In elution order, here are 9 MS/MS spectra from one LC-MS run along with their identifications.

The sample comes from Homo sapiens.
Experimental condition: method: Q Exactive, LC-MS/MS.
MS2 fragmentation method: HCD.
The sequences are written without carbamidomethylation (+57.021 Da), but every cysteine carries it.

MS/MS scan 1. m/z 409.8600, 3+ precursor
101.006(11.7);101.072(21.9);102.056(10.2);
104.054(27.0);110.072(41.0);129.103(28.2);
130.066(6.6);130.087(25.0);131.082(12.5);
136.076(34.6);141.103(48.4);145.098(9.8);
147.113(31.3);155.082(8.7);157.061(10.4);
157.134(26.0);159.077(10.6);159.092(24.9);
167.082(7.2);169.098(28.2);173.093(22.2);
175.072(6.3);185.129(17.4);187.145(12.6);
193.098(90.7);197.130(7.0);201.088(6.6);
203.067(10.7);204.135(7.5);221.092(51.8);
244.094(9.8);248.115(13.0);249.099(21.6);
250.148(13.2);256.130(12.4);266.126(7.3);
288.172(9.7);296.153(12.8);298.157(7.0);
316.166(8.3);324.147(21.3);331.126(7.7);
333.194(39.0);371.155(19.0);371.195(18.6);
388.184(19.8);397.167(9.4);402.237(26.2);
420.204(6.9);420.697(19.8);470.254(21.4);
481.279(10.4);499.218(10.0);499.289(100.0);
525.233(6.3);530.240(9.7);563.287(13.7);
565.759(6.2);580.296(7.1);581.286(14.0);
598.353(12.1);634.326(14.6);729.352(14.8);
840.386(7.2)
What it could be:
  PASDQMQHWK (0.99)
Calculated mass: 1226.5502 Da
Error: +6.4 ppm
Bonds covered: 8 of 9
Protein match: Catalase (CAT, P04040)
Fragment matches: [(141.10, "a2"), (110.07, "imm H"), (333.19, "y2"), (147.11, "y1"), (129.10, "y1-H2O"), (169.10, "b2"), (104.05, "imm M"), (130.09, "y1-NH3"), (159.09, "imm W"), (101.07, "imm Q"), (470.25, "y3"), (420.70, "y6-NH3^2"), (371.16, "b4"), (729.35, "y5"), (581.29, "y4-NH3"), (256.13, "b3"), (499.22, "b5"), (530.24, "y8^2"), (397.17, "internal MQH"), (316.17, "y2-NH3"), (331.13, "internal SDQ"), (840.39, "y6-NH3"), (565.76, "y9^2")]

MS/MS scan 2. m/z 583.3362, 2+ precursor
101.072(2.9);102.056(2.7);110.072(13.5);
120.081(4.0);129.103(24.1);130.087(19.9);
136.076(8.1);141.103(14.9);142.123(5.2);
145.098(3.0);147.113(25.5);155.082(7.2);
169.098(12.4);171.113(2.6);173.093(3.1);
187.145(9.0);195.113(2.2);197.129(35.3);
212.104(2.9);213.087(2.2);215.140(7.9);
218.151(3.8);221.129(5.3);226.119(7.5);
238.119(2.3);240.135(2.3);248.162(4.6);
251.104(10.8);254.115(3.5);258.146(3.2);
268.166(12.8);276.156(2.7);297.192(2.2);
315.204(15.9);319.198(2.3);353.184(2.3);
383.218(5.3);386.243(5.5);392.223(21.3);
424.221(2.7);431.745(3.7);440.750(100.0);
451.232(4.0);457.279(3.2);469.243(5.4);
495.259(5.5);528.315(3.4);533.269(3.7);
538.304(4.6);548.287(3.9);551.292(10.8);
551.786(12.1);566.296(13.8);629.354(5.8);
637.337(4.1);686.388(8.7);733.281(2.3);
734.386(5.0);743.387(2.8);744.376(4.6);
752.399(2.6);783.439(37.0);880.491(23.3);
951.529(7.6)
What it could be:
  ITAPPGTAAAPAK (0.99)
Calculated mass: 1164.6503 Da
Error: +6.5 ppm
Bonds covered: 10 of 12
Protein match: Distal membrane-arm assembly complex protein 1 (DMAC1, Q96GE9)
Fragment matches: [(440.75, "y10^2"), (783.44, "y9"), (197.13, "b2-H2O"), (147.11, "y1"), (129.10, "y1-H2O"), (880.49, "y10"), (392.22, "y9^2"), (130.09, "y1-NH3"), (315.20, "y3"), (141.10, "internal AP-CO"), (268.17, "b3-H2O"), (169.10, "internal AP"), (187.15, "a2"), (686.39, "y8"), (215.14, "b2"), (951.53, "y11"), (155.08, "internal PG"), (495.26, "internal PPGTAA"), (386.24, "y4"), (469.24, "internal PGTAAA"), (383.22, "y9-H2O^2"), (218.15, "y2"), (431.75, "y10-H2O^2"), (528.32, "y6"), (457.28, "y5"), (173.09, "internal TA"), (145.10, "internal TA-CO"), (424.22, "internal PPGTA"), (353.18, "internal PPGT"), (240.14, "internal AAP"), (297.19, "y3-H2O"), (195.11, "internal PP")]

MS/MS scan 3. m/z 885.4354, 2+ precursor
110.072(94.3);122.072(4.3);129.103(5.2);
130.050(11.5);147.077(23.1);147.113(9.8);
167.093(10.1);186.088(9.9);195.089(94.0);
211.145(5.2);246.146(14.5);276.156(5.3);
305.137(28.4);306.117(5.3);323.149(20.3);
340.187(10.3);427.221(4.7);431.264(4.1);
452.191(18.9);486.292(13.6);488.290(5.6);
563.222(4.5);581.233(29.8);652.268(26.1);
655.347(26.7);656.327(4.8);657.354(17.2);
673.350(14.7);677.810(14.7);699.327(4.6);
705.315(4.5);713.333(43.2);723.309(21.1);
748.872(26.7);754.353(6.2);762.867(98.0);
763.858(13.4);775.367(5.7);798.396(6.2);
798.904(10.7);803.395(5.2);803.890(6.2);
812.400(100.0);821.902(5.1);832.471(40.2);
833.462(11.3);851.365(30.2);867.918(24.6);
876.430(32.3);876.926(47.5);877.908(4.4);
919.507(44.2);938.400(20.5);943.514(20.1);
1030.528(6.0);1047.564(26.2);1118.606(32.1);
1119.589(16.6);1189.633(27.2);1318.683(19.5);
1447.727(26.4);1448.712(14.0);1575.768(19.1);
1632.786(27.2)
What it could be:
  HGQEEAAQSPYRAVVQ (0.99)
Calculated mass: 1768.8493 Da
Error: +3.9 ppm
Bonds covered: 12 of 15
Protein match: F-box only protein 6 (FBXO6, Q9NRD1)
Fragment matches: [(812.40, "b15^2"), (762.87, "b14^2"), (110.07, "imm H"), (195.09, "b2"), (876.93, "prec-NH3^2"), (919.51, "y8"), (713.33, "b13^2"), (832.47, "y7"), (876.43, "prec-H2O^2"), (1118.61, "y10"), (851.37, "b8"), (581.23, "b5"), (305.14, "b3-H2O"), (1189.63, "y11"), (1447.73, "y13"), (1047.56, "y9"), (652.27, "b6"), (147.08, "y1"), (723.31, "b7"), (938.40, "b9"), (323.15, "b3"), (1318.68, "y12"), (452.19, "b4"), (677.81, "b12^2"), (246.15, "y2"), (130.05, "y1-NH3"), (167.09, "a2"), (186.09, "internal GQ"), (754.35, "b14-NH3^2"), (803.89, "b15-NH3^2"), (1030.53, "y9-NH3"), (306.12, "b3-NH3"), (803.40, "b15-H2O^2"), (563.22, "b5-H2O")]

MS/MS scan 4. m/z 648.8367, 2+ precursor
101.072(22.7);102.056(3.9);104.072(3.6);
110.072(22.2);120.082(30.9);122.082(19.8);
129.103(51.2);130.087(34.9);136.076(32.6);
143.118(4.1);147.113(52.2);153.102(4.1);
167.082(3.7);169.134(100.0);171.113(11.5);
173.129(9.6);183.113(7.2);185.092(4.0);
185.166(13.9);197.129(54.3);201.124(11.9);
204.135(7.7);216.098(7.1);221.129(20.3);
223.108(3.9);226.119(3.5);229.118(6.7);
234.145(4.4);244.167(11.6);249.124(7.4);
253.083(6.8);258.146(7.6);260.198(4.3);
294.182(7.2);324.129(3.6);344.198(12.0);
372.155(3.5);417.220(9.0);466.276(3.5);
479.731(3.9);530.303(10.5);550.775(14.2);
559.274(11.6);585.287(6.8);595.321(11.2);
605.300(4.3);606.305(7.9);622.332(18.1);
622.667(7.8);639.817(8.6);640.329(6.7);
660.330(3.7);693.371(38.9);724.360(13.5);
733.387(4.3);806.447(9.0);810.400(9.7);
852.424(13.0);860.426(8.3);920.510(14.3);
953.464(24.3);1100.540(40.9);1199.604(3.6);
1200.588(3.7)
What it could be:
  PVFTQEERYK (0.99)
Calculated mass: 1295.6510 Da
Error: +6.0 ppm
Bonds covered: 8 of 9
Protein match: Ethanolamine-phosphate cytidylyltransferase (PCYT2, Q99447)
Fragment matches: [(169.13, "a2"), (197.13, "b2"), (147.11, "y1"), (129.10, "y1-H2O"), (1100.54, "y8"), (130.09, "y1-NH3"), (136.08, "imm Y"), (120.08, "imm F"), (953.46, "y7"), (101.07, "imm Q"), (221.13, "internal FT-CO"), (550.78, "y8^2"), (724.36, "y5"), (852.42, "y6"), (344.20, "b3"), (595.32, "y4"), (249.12, "internal FT"), (102.06, "imm E"), (1199.60, "y9"), (466.28, "y3")]

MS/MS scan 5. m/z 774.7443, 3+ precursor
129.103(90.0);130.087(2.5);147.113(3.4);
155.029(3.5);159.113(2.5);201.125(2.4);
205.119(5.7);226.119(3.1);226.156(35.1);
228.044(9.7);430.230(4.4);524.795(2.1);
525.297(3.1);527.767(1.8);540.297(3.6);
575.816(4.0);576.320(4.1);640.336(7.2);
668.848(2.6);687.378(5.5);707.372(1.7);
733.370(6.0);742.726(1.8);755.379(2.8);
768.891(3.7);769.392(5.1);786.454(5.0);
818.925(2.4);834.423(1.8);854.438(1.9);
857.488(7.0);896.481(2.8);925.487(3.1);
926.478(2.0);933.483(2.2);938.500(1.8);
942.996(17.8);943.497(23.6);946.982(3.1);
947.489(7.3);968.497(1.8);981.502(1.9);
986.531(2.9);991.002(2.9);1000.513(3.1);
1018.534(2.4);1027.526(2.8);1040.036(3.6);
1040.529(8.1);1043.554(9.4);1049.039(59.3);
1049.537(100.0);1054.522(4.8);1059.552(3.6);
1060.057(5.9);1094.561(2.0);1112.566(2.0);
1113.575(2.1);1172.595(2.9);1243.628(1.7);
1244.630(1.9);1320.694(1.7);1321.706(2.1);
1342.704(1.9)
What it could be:
  PKPN(deam)GRTVEVAEGEAVRTPQSV (0.99)
Calculated mass: 2321.1975 Da
Error: +5.8 ppm
Bonds covered: 14 of 21
Protein match: Protein LYRIC (MTDH, Q86UE4)
Fragment matches: [(1049.54, "y20^2 isotope"), (1049.04, "y20^2"), (226.16, "b2"), (943.50, "y18^2 isotope"), (943.00, "y18^2"), (1043.55, "y10"), (1040.53, "y20-NH3^2"), (640.34, "b12^2"), (857.49, "y8"), (733.37, "b14^2"), (1060.06, "b20^2 isotope"), (205.12, "y2"), (687.38, "y6"), (769.39, "b15^2 isotope"), (786.45, "y7"), (430.23, "y4"), (576.32, "b11^2 isotope"), (575.82, "b11^2"), (768.89, "b15^2"), (1040.04, "y20-H2O^2"), (540.30, "b10^2"), (1059.55, "b20^2"), (226.12, "internal PQ"), (1000.51, "y19^2"), (986.53, "y9"), (1172.60, "y11"), (896.48, "b17^2"), (668.85, "b13^2"), (201.13, "internal TV"), (1094.56, "b21-NH3^2"), (1342.70, "y13"), (1244.63, "y12 isotope"), (1243.63, "y12")]

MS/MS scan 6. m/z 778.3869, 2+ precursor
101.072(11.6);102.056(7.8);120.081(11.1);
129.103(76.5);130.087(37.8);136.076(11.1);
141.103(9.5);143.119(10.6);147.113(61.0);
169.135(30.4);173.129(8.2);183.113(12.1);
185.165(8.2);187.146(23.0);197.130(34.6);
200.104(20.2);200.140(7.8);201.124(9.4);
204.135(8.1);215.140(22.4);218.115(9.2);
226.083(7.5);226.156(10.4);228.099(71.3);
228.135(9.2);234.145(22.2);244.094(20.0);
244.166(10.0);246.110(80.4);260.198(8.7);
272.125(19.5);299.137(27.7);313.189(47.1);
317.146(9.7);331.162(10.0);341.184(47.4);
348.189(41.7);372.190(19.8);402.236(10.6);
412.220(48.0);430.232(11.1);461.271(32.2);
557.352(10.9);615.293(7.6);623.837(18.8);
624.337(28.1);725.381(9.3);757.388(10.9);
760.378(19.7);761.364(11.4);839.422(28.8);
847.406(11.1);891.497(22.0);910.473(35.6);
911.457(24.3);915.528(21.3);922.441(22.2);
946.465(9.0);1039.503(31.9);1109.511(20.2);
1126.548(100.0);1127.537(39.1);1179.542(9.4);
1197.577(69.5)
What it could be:
  SGTIASEANTYLNSK (0.99)
Calculated mass: 1554.7526 Da
Error: +4.3 ppm
Bonds covered: 12 of 14
Protein match: Apolipoprotein B-100 (APOB, P04114)
Fragment matches: [(1126.55, "y10"), (246.11, "b3"), (129.10, "y1-H2O"), (228.10, "b3-H2O"), (1197.58, "y11"), (147.11, "y1"), (412.22, "b5-H2O"), (341.18, "b4-H2O"), (348.19, "y3"), (130.09, "y1-NH3"), (910.47, "y8"), (197.13, "internal TI-H2O"), (461.27, "y4"), (1039.50, "y9"), (839.42, "y7"), (624.34, "y5"), (187.15, "internal TI-CO"), (215.14, "internal TI"), (234.15, "y2"), (1109.51, "y10-NH3"), (430.23, "b5"), (136.08, "imm Y"), (402.24, "a5"), (331.16, "y3-NH3"), (725.38, "y6"), (228.14, "internal LN"), (218.12, "a3"), (102.06, "imm E"), (200.14, "internal LN-CO")]

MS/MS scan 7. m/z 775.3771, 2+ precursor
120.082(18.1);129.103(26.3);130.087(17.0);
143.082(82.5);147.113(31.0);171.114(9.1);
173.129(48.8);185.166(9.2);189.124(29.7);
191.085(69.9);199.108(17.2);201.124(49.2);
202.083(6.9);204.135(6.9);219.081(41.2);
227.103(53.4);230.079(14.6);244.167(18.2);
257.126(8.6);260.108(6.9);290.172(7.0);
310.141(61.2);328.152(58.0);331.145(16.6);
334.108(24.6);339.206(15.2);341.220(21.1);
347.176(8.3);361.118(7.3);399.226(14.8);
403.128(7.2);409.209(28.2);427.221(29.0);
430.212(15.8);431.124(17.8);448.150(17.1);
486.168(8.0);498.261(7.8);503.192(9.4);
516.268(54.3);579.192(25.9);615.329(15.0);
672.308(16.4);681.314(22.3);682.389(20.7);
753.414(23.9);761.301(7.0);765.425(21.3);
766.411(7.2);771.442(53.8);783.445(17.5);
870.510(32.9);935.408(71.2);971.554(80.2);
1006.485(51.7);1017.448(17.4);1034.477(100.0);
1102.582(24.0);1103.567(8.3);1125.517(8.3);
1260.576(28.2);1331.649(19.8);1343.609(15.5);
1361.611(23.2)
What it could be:
  SMDNMTVRVPETVA (0.99)
Calculated mass: 1548.7276 Da
Error: +7.8 ppm
Bonds covered: 10 of 13
Protein match: Adrenodoxin, mitochondrial (FDX1, P10109)
Fragment matches: [(1034.48, "b9"), (971.55, "y9"), (935.41, "b8"), (191.09, "a2"), (310.14, "internal PET-H2O"), (328.15, "internal PET"), (516.27, "y5"), (771.44, "y7"), (227.10, "internal PE"), (1006.49, "a9"), (201.12, "internal TV"), (173.13, "internal TV-CO"), (219.08, "b2"), (870.51, "y8"), (189.12, "y2"), (427.22, "internal VPET"), (1260.58, "b11"), (579.19, "b5"), (334.11, "b3"), (1361.61, "b12"), (681.31, "b12^2"), (431.12, "b4-NH3"), (1017.45, "b9-NH3"), (199.11, "internal PE-CO"), (448.15, "b4"), (672.31, "b12-H2O^2"), (1343.61, "b12-H2O"), (615.33, "y6"), (230.08, "internal DN"), (171.11, "y2-H2O"), (498.26, "y5-H2O"), (361.12, "internal MDN"), (761.30, "b7-H2O"), (290.17, "y3"), (202.08, "internal DN-CO")]

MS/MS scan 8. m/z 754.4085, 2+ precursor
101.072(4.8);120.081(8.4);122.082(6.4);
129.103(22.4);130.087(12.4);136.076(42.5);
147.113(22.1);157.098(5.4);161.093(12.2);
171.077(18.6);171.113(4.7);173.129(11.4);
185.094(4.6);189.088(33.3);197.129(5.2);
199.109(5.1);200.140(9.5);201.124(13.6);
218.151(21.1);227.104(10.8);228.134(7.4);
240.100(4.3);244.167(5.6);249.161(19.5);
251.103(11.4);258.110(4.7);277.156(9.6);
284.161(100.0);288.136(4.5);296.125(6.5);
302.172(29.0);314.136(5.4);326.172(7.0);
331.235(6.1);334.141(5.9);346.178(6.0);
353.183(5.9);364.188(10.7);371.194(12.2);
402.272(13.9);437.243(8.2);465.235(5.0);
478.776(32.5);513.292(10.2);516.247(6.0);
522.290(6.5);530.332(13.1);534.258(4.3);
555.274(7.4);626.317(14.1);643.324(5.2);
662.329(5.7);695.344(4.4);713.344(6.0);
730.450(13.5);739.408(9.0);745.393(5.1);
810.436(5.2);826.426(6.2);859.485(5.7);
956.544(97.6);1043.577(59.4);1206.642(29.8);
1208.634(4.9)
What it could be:
  TSLYSPESIQAIAK (0.99)
Calculated mass: 1506.7930 Da
Error: +6.3 ppm
Bonds covered: 11 of 13
Protein match: D-beta-hydroxybutyrate dehydrogenase, mitochondrial (BDH1, Q02338)
Fragment matches: [(284.16, "b3-H2O"), (956.54, "y9"), (1043.58, "y10"), (136.08, "imm Y"), (189.09, "b2"), (478.78, "y9^2"), (1206.64, "y11"), (302.17, "b3"), (129.10, "y1-H2O"), (147.11, "y1"), (218.15, "y2"), (249.16, "internal LY-CO"), (171.08, "b2-H2O"), (626.32, "internal PESIQA"), (402.27, "y4"), (201.12, "y2-NH3"), (730.45, "y7"), (530.33, "y5"), (130.09, "y1-NH3"), (161.09, "a2"), (251.10, "internal YS"), (227.10, "internal PE"), (364.19, "internal SLY"), (513.29, "y10-H2O^2"), (277.16, "internal LY"), (200.14, "y2-H2O"), (437.24, "a4"), (296.13, "internal SPE-H2O"), (522.29, "y10^2"), (331.24, "y3"), (346.18, "internal SLY-H2O"), (859.49, "y8"), (314.14, "internal SPE"), (157.10, "internal SP-CO"), (199.11, "internal PE-CO"), (465.24, "b4"), (101.07, "imm Q"), (185.09, "internal SP"), (534.26, "b5-H2O")]

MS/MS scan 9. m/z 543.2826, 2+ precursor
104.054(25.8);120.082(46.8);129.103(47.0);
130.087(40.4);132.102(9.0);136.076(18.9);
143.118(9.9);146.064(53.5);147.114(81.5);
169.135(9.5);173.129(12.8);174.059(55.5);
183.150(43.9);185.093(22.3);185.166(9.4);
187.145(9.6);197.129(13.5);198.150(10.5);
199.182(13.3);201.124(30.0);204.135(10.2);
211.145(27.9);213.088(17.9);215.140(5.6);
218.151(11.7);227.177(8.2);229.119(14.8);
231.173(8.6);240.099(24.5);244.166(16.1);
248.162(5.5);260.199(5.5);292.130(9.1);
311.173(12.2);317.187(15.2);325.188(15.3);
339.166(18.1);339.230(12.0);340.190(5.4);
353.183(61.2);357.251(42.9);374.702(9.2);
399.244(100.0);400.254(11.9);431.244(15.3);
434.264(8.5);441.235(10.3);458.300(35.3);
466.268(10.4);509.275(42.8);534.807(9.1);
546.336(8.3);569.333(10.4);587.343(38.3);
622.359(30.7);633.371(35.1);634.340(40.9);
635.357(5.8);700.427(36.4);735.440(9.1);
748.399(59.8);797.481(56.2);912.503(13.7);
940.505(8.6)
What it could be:
  (ac)-MDPLETPIK (0.99)
Calculated mass: 1084.5474 Da
Error: +2.9 ppm
Bonds covered: 8 of 8
Protein match: Docking protein 3 (DOK3, Q7L591)
Fragment matches: [(399.24, "y7^2"), (147.11, "y1"), (797.48, "y7"), (174.06, "b1"), (146.06, "a1"), (129.10, "y1-H2O"), (357.25, "y3"), (130.09, "y1-NH3"), (587.34, "y5"), (700.43, "y6"), (458.30, "y4"), (104.05, "imm M"), (912.50, "y8"), (569.33, "y5-H2O"), (441.24, "internal PLET"), (260.20, "y2"), (340.19, "internal PLE")]